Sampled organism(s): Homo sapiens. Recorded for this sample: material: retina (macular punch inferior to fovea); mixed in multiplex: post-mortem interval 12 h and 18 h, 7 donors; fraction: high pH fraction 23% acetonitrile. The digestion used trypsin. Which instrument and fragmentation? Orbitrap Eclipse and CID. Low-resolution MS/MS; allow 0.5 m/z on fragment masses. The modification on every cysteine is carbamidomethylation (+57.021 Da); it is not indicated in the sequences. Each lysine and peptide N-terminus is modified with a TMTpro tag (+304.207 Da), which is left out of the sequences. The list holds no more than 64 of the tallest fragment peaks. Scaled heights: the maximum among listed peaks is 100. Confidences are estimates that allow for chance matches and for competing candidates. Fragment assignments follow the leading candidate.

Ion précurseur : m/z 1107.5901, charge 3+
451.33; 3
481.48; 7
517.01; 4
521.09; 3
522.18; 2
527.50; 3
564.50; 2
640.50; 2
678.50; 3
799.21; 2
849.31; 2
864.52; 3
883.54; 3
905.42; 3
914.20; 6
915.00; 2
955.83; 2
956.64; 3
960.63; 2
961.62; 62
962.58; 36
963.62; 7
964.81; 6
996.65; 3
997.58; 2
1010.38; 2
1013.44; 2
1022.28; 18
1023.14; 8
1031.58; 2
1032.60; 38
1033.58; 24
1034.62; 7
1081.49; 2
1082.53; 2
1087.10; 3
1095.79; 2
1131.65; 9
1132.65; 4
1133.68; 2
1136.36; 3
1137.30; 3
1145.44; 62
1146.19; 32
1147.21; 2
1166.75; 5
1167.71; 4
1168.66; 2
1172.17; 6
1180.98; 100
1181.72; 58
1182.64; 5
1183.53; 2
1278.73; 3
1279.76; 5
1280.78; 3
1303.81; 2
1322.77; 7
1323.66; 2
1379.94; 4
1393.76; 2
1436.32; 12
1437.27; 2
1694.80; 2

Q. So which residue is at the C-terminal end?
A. Lysine, written K.

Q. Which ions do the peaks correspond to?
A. y1 +K (451.33), y2 +L (564.50), y3 +N (678.50), y5 +GE (864.52), y6 +P (961.62), y6²⁺ (481.48), y7 +A (1032.60), y7²⁺ (517.01), y8 +V (1131.65), y9 +F (1278.73), y10 +D (1393.76), b5 (883.54), b6 +L (996.65), b7²⁺ +G (527.50), b8 +I (1166.75), b9 +L (1279.76), b14²⁺ (914.20), b16²⁺ +TD (1022.28), b17²⁺ +F (1095.79), b18²⁺ +V (1145.44), b19²⁺ +A (1180.98), y6+i (962.58), b6+i (997.58), y7+i (1033.58), y8+i (1132.65), b8+i (1167.71), b9+i (1280.78)

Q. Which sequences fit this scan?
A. HNVEVLGILSDDTETDFVAPGENLK, probability 99%